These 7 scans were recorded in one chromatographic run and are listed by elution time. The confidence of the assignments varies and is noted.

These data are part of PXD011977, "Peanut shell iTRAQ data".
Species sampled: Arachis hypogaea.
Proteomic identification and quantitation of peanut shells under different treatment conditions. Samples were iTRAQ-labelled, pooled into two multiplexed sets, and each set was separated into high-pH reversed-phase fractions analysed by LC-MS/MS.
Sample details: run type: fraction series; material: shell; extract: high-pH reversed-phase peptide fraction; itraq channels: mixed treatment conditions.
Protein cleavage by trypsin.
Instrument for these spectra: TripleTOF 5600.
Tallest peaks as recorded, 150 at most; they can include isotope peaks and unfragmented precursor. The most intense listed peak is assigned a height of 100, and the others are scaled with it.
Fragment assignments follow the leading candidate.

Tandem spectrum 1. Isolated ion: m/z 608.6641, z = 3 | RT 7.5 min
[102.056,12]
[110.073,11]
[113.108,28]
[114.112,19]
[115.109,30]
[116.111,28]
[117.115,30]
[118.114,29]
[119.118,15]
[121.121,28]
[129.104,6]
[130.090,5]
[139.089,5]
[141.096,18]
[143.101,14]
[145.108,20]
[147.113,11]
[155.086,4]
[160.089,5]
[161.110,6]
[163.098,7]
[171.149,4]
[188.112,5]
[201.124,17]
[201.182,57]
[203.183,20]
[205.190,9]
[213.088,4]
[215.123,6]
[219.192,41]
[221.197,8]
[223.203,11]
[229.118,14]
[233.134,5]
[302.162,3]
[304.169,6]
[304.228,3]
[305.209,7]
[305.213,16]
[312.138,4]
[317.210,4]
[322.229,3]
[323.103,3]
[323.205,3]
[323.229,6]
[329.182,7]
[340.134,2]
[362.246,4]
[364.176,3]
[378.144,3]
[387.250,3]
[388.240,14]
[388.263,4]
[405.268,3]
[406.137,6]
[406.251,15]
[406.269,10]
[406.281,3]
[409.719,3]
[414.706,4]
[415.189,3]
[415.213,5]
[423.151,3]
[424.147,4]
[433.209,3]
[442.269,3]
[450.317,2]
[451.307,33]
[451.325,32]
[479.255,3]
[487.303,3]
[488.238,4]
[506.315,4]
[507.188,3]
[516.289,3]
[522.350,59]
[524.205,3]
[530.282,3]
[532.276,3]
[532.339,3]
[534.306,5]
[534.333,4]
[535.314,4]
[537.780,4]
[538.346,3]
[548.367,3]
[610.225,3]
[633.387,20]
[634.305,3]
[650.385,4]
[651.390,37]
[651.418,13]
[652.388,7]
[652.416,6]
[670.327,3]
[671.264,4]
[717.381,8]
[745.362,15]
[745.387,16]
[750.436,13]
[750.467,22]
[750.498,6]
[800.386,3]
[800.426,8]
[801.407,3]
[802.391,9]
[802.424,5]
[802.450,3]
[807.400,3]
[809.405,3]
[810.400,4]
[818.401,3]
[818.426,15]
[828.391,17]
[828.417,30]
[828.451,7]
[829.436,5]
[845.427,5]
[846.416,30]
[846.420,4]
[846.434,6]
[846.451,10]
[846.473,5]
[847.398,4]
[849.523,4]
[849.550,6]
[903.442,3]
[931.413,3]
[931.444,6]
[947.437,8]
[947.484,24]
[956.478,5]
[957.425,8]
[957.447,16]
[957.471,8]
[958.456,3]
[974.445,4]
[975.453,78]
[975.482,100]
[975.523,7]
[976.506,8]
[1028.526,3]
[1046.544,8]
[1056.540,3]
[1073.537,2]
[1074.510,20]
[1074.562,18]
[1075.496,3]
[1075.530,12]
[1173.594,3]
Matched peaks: 451.325 y1 +K[iTRAQ8plex] | 522.350 y2 +A | 651.390 y3 +E | 750.467 y4 +V | 849.523 y5 +V | 406.251 b1 +[iTRAQ8plex]-T | 745.387 b5 | 846.420 b6 +T | 975.482 b7 +E | 1173.594 b9 +VV | 633.387 y3-H2O | 828.417 b6-H2O | 957.447 b7-H2O | 1056.540 b8-H2O | 506.315 a2 | 717.381 a5 | 818.426 a6 | 102.056 Imm-E | 305.213 cleaved tag | 113.108 reporter | 114.112 reporter | 115.109 reporter | 116.111 reporter | 117.115 reporter | 118.114 reporter | 119.118 reporter | 121.121 reporter | 652.388 y3 iso1 | 958.456 b7-H2O iso1
Shortlist:
1. [iTRAQ8plex]-TQD[Dehydrated]GGTEVVEAK[iTRAQ8plex]	leaning, 75%
2. [iTRAQ8plex]-T[Dehydrated]QDGGTEVVEAK[iTRAQ8plex]	doubtful, 5%
3. something unlisted	doubtful, 20%
The fragments leave the site open.

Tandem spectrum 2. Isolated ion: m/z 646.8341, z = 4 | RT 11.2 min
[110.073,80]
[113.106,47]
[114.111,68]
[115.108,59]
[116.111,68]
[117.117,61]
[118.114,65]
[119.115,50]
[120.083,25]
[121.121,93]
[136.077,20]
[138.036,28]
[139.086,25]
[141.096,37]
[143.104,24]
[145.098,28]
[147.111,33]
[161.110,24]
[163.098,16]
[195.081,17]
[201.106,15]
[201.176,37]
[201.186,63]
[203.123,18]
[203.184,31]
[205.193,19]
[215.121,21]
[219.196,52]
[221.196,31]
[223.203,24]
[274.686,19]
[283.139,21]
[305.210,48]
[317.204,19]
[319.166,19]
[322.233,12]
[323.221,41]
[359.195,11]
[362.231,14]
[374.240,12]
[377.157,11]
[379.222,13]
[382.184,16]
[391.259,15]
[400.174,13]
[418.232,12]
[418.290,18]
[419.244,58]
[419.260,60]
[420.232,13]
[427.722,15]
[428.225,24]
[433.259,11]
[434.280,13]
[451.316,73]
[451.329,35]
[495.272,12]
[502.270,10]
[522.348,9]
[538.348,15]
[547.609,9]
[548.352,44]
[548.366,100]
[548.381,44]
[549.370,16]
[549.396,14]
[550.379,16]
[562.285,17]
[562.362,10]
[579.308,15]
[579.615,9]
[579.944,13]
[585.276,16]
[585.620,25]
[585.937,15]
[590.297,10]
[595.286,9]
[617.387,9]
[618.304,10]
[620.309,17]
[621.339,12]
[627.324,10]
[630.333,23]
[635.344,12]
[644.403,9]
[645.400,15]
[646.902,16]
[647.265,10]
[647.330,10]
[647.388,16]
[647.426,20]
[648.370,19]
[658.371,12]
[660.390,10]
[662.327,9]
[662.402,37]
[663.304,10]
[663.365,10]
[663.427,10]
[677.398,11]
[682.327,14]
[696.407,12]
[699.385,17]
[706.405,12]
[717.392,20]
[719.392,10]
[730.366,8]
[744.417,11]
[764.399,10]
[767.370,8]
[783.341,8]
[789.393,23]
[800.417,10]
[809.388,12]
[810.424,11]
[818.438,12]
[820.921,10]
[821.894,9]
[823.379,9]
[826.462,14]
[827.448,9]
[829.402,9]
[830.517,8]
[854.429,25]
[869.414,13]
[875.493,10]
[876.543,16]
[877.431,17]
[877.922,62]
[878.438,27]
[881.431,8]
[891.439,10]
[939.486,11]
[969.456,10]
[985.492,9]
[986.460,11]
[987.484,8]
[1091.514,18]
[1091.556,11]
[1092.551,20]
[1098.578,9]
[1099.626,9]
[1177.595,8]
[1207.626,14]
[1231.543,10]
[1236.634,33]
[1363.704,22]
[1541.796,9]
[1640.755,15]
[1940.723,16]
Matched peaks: 451.316 y1 +K[iTRAQ8plex] | 548.366 y2 +P | 274.686 y2++ | 662.402 y3 +N | 800.417 y11++ | 419.260 b1 +[iTRAQ8plex]-N | 717.392 b4 +PNS | 854.429 b5 +H | 427.722 b5++ | 985.492 b6 +M | 1098.578 b7 +L | 618.304 b8++ +H | 1363.704 b9 +Q | 877.922 b12++ +FEN[Deamidated] | 585.620 b12+++ | 644.403 y3-H2O | 969.456 y14-NH3++ | 699.385 b4-H2O | 869.414 b12-NH3++ | 391.259 a1 | 283.139 PAN internal | 110.073 Imm-H | 305.210 cleaved tag | 113.106 reporter | 114.111 reporter | 115.108 reporter | 116.111 reporter | 117.117 reporter | 118.114 reporter | 119.115 reporter | 121.121 reporter | 549.370 y2 iso1
Shortlist:
1. [iTRAQ8plex]-NPNSHMLHQFEN[Deamidated]PANPK[iTRAQ8plex]	tentative, 45%
2. [iTRAQ8plex]-NPNSHMLHQFENPANPK[iTRAQ8plex] isolated at M+1	doubtful, 25%
3. [iTRAQ8plex]-NPNSHMLHQ[Deamidated]FENPANPK[iTRAQ8plex]	doubtful, 15%
The 1 Da shift has two readings: isotope or deamidation.

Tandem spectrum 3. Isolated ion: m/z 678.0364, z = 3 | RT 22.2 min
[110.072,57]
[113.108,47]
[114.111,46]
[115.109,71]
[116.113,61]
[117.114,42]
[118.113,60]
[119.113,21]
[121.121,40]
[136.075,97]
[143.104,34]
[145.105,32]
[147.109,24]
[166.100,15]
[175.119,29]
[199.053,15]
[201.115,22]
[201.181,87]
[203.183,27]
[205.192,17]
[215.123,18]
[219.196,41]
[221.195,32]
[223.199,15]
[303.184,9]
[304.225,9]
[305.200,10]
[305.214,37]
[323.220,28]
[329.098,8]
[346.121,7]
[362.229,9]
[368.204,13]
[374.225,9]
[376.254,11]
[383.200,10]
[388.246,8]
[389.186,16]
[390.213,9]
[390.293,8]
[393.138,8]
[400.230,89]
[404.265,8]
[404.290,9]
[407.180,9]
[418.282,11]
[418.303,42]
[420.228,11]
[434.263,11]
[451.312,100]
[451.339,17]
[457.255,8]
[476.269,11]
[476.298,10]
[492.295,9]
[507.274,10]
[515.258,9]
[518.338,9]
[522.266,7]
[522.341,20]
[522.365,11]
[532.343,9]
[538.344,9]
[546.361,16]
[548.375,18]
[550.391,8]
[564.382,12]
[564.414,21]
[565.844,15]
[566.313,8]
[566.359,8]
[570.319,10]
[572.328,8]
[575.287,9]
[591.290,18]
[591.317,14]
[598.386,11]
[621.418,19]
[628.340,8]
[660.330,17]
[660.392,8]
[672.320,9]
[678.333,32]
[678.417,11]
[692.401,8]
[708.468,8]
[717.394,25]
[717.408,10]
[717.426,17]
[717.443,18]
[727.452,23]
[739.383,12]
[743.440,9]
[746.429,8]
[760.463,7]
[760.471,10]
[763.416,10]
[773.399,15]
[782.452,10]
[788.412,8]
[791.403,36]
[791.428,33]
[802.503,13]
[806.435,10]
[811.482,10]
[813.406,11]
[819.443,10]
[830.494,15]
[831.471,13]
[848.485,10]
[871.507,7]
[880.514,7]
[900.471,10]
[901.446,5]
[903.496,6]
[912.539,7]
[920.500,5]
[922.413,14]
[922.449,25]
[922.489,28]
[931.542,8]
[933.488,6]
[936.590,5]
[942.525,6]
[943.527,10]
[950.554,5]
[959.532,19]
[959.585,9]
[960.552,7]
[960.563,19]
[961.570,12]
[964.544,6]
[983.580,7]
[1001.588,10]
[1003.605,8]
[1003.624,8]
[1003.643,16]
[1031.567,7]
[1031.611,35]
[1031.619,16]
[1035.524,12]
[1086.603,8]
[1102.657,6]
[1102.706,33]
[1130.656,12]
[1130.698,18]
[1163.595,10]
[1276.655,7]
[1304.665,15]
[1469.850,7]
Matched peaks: 451.312 y1 +K[iTRAQ8plex] | 727.452 y3 +YL | 912.539 y6 +GGA | 418.303 b1 +[iTRAQ8plex]-L | 546.361 b2 +Q | 660.392 b3 +N | 717.426 b4 +G | 830.494 b5 +L | 959.532 b6 +E | 1304.665 b10 | 942.525 b6-NH3 | 390.293 a1 | 802.503 a5 | 1276.655 a10 | 136.075 Imm-Y | 305.214 cleaved tag | 113.108 reporter | 114.111 reporter | 115.109 reporter | 116.113 reporter | 117.114 reporter | 118.113 reporter | 119.113 reporter | 121.121 reporter | 943.527 b6-NH3 iso1
Shortlist:
1. [iTRAQ8plex]-LQNGLEC[Carbamidomethyl]GGAYLK[iTRAQ8plex] isolated at M+1	fairly confident, 95%

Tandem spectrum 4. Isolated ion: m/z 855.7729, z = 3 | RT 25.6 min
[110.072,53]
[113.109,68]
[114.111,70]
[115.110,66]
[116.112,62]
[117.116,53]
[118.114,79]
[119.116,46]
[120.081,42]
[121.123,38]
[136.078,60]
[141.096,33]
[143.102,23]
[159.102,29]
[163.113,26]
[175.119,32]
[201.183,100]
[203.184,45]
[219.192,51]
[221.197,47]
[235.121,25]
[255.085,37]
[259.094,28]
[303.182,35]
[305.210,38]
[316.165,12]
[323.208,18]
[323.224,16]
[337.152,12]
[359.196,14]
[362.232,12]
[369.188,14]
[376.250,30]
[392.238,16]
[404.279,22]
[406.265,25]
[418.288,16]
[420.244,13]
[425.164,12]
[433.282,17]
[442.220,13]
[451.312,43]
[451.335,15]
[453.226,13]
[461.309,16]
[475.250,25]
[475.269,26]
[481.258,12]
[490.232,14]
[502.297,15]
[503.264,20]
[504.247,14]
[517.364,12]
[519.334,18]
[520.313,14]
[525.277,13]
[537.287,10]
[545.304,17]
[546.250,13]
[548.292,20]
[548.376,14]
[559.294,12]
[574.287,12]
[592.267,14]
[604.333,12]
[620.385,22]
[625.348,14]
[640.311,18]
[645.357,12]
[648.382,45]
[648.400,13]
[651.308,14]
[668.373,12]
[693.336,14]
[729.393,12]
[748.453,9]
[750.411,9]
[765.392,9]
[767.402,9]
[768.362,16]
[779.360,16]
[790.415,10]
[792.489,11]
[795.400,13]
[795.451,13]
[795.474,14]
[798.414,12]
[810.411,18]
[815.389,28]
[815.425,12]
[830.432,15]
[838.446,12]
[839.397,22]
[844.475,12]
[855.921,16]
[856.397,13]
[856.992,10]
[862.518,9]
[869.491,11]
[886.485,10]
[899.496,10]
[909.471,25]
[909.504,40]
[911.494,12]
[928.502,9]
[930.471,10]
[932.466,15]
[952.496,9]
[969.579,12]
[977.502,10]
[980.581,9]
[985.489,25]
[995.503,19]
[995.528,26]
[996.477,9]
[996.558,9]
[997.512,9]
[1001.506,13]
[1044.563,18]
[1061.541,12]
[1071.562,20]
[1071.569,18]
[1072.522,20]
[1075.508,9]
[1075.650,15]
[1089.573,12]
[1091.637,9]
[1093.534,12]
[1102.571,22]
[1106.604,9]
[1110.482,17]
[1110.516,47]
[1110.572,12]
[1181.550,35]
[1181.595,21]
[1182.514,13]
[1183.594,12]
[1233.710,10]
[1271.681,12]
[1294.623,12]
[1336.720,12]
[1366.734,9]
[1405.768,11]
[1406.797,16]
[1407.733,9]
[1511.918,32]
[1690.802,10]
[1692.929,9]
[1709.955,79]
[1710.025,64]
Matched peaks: 175.119 y1 +R | 303.182 y2 +Q | 503.264 y4 +AE | 640.311 y5 +H | 768.362 y6 +Q | 839.397 y7 +A | 995.503 y9 +GV | 1110.516 y10 +N[Deamidated] | 1181.550 y11 +A | 1294.623 y12 +L | 406.265 b1 +[iTRAQ8plex]-T | 519.334 b2 +L | 648.382 b3 +E | 795.451 b4 +F | 909.504 b5 +N | 977.502 y9-H2O | 1183.594 b7-NH3 | 1366.734 b9-H2O | 620.385 a3 | 110.072 Imm-H | 136.078 Imm-Y | 305.210 cleaved tag | 113.109 reporter | 114.111 reporter | 115.110 reporter | 116.112 reporter | 117.116 reporter | 118.114 reporter | 119.116 reporter | 121.123 reporter
Shortlist:
1. [iTRAQ8plex]-TLEFNYQALAN[Deamidated]GVAQHAEQR	confident, 98%
Precursor error: +1.7 ppm

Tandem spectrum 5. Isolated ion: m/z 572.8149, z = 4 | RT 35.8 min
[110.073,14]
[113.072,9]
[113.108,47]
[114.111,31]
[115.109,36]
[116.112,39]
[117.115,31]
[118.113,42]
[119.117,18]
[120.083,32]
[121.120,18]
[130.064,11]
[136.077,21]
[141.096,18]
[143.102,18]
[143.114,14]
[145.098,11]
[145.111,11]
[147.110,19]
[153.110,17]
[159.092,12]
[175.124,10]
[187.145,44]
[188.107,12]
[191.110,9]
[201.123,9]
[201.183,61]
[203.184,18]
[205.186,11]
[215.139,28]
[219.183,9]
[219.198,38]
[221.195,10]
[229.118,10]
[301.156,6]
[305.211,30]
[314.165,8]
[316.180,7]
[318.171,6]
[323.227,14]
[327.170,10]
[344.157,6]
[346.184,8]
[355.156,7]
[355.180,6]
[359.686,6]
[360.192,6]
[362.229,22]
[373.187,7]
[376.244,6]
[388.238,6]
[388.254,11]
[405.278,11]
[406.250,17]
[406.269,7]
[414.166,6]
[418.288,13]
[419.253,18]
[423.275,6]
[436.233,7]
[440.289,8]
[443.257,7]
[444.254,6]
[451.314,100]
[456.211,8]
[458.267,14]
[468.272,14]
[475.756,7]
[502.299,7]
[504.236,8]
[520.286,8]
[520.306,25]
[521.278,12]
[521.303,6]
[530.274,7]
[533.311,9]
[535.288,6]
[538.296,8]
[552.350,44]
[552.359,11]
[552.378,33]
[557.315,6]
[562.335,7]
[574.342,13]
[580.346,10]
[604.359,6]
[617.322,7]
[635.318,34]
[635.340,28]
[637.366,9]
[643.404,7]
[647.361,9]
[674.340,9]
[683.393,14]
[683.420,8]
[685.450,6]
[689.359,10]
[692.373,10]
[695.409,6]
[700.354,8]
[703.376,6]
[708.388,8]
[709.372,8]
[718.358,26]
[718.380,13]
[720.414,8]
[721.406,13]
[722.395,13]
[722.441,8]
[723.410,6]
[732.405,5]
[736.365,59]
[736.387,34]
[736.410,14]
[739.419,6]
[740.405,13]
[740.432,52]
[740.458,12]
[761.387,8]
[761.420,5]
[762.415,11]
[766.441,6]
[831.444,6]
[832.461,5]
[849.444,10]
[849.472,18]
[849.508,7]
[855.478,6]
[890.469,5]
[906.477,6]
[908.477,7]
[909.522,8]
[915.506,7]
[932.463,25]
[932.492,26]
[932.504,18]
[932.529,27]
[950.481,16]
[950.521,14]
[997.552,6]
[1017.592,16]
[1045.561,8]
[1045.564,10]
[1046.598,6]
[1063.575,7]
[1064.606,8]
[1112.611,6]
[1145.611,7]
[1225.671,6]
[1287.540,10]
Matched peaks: 451.314 y1 +K[iTRAQ8plex] | 552.359 y2 +T | 683.393 y3 +M | 740.432 y4 +G | 997.552 y7 +SGI | 1112.611 y8 +D | 1225.671 y9 +I | 720.414 y11++ +TI | 406.269 b1 +[iTRAQ8plex]-T | 520.306 b2 +N | 635.340 b3 +N[Deamidated] | 736.387 b4 +T | 849.472 b5 +L | 950.521 b6 +T | 1063.575 b7 +I | 723.410 y4-NH3 | 502.299 b2-H2O | 617.322 b3-H2O | 718.358 b4-H2O | 831.444 b5-H2O | 932.504 b6-H2O | 1045.564 b7-H2O | 708.388 a4 | 113.108 reporter | 114.111 reporter | 115.109 reporter | 116.112 reporter | 117.115 reporter | 118.113 reporter | 119.117 reporter | 121.120 reporter
Shortlist:
1. [iTRAQ8plex]-TNN[Deamidated]TLTIIDSGIGMTK[iTRAQ8plex]	fairly confident, 90%
2. [iTRAQ8plex]-TN[Deamidated]NTLTIIDSGIGMTK[iTRAQ8plex]	doubtful, 5%
The fragments leave the site open.
Precursor error: -10.9 ppm

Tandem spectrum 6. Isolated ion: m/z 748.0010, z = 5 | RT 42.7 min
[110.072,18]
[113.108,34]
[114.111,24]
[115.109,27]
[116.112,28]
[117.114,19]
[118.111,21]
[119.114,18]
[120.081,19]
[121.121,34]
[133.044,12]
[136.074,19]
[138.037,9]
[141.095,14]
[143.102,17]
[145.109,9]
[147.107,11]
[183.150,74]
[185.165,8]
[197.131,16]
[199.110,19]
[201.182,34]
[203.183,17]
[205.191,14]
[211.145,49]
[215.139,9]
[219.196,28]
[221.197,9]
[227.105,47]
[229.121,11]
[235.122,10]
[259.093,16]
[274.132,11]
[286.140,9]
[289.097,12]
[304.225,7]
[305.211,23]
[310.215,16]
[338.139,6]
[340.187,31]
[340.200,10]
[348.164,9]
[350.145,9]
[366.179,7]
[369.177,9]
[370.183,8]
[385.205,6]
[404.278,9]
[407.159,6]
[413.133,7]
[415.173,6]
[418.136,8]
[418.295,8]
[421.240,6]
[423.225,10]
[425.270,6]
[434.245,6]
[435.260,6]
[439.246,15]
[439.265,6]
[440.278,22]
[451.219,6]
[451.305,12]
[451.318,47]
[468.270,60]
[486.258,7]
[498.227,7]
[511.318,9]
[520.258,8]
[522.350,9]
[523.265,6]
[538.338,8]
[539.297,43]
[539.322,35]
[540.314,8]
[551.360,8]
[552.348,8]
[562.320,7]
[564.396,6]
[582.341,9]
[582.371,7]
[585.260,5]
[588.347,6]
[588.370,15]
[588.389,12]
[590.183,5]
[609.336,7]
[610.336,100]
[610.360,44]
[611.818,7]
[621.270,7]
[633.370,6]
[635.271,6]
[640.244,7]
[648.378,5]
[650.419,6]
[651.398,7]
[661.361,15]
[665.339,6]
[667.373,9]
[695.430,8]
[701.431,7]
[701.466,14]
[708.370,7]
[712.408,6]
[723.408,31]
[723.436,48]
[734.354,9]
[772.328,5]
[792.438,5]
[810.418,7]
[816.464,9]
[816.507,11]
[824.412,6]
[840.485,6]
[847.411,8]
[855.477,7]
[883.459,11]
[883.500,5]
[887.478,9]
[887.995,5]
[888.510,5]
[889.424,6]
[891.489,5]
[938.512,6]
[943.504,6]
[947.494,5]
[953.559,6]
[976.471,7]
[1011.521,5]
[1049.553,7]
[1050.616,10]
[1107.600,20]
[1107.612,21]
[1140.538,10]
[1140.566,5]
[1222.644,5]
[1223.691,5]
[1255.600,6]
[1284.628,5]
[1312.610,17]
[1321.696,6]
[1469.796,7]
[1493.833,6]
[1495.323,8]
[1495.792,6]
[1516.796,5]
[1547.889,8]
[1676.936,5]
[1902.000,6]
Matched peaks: 451.318 y1 +K[iTRAQ8plex] | 588.370 y2 +H | 701.466 y3 +I | 953.559 y5 +HD | 1050.616 y6 +P | 1107.612 y7 +G | 1222.644 y8 +D | 611.818 y8++ | 1321.696 y9 +V | 661.361 y9++ | 1547.889 y11 +IL | 1676.936 y12 +E | 887.478 y13++ +P | 468.270 b1 +[iTRAQ8plex]-Y | 539.322 b2 +A | 610.360 b3 +A | 723.436 b4 +I | 883.459 b5 +C[Carbamidomethyl] | 1011.521 b6 +Q | 1140.566 b7 +E | 1255.600 b8 +N[Deamidated] | 1312.610 b9 +G | 943.504 y14-NH3++ | 440.278 a1 | 511.318 a2 | 286.140 N[Deamidated]GL internal | 340.187 PEI internal | 350.145 PHD internal | 366.179 HDI internal | 369.177 VDGP internal | 385.205 N[Deamidated]GLV internal | 418.136 C[Carbamidomethyl]QE internal | 110.072 Imm-H | 133.044 Imm-C(cam) | 136.074 Imm-Y | 305.211 cleaved tag | 113.108 reporter | 114.111 reporter | 115.109 reporter | 116.112 reporter | 117.114 reporter | 118.111 reporter | 119.114 reporter | 121.121 reporter
Shortlist:
1. [iTRAQ8plex]-YAAIC[Carbamidomethyl]QEN[Deamidated]GLVPIVEPEILVDGPHDIHK[iTRAQ8plex]	fairly confident, 85%
2. something unlisted	doubtful, 15%
Precursor error: -3.1 ppm

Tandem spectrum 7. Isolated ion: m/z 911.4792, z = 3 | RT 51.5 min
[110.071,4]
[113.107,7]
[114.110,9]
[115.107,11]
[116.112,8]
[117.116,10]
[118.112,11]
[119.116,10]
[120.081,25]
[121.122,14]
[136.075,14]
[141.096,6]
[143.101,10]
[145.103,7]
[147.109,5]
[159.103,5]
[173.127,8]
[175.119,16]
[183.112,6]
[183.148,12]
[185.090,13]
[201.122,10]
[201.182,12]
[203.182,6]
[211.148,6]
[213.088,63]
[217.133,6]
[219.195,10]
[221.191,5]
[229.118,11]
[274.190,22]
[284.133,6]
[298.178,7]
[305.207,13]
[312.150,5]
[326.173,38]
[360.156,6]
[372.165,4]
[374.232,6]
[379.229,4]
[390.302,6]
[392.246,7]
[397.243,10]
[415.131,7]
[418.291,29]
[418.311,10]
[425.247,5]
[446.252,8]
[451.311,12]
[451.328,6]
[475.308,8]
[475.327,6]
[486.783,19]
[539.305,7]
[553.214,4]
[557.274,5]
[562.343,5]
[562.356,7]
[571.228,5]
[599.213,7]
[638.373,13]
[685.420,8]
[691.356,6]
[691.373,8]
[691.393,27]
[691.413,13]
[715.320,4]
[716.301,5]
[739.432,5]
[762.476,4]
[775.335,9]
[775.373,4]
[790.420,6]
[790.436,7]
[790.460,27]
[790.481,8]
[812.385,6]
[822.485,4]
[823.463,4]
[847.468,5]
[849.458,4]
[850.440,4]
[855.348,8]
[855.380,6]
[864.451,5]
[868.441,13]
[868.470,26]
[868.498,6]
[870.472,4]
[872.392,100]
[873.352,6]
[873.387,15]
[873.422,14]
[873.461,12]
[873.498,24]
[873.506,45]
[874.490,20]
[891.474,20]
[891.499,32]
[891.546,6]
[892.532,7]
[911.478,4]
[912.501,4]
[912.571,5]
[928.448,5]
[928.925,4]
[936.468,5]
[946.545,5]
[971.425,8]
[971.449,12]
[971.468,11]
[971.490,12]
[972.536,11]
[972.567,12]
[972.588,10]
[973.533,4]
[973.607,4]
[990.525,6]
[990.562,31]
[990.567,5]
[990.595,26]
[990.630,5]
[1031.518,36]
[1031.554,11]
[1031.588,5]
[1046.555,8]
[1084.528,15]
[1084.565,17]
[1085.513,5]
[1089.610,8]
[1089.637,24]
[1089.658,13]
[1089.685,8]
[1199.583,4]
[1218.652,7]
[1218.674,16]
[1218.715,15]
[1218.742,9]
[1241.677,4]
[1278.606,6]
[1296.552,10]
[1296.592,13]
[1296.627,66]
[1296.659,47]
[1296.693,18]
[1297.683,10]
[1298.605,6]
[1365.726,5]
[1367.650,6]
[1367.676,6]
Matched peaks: 175.119 y1 +R | 274.190 y2 +V | 557.274 y5 +D[Dehydrated]GE | 775.335 y7 +SM | 872.392 y8 +P | 971.468 y9 +V | 1084.528 y10 +I | 1199.583 y11 +D | 1296.627 y12 +P | 1367.650 y13 +A | 418.291 b1 +[iTRAQ8plex]-I | 475.327 b2 +G | 562.356 b3 +S | 691.393 b4 +E | 790.460 b5 +V | 891.499 b6 +T | 990.562 b7 +V | 1089.637 b8 +V | 1218.674 b9 +E | 855.380 y8-NH3 | 1278.606 y12-H2O | 873.498 b6-H2O | 972.567 b7-H2O | 390.302 a1 | 911.478 prec+++ | 326.173 PDI internal | 397.243 IVPS internal | 415.131 MD[Dehydrated]GE internal | 599.213 PSMD[Dehydrated]GE internal | 113.107 reporter | 114.110 reporter | 115.107 reporter | 116.112 reporter | 117.116 reporter | 118.112 reporter | 119.116 reporter | 121.122 reporter
Shortlist:
1. [iTRAQ8plex]-IGSEVTVVEFAPDIVPSMD[Dehydrated]GEVR	tentative, 60%
2. [iTRAQ8plex]-IGSEVTVVEFAPDIVPS[Dehydrated]MDGEVR	doubtful, 15%
3. [iTRAQ8plex]-IGSEVTVVEFAPDIVPSMDGE[Dehydrated]VR	doubtful, 10%
4. something unlisted	doubtful, 15%
The fragments leave the site open.